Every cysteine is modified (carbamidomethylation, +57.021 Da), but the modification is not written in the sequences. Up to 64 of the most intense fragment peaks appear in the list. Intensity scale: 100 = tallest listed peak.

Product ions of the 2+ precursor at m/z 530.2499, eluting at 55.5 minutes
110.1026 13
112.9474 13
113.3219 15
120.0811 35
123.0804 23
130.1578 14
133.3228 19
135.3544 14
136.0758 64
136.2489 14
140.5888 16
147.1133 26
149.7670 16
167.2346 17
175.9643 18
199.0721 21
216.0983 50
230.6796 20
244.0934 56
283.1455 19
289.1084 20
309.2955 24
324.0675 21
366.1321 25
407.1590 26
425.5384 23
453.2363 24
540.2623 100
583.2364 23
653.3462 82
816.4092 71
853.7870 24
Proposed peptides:
1. NEYISMFR - confident, 99%
Share of listed intensity explained: 51% | Cleavages seen: 3 of 7 | From protein: ATP-dependent 6-phosphofructokinase, putative (PBANKA_0919900, A0A509AK36) | Protein positions: 168-175 | Organism: Plasmodium berghei | Order taken from the database: N1-E2, S5-R8
Peak labels: Imm-F = 120.0811, Imm-Y = 136.0758, a2 = 216.0983, b2 = 244.0934, b3 = 407.1590, y4 = 540.2623, y5 = 653.3462, y6 = 816.4092

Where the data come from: The sample is from Plasmodium berghei ANKA. The sample: strain: ANKA. Digestion enzyme: trypsin. Instrument for these spectra: Orbitrap Fusion Lumos.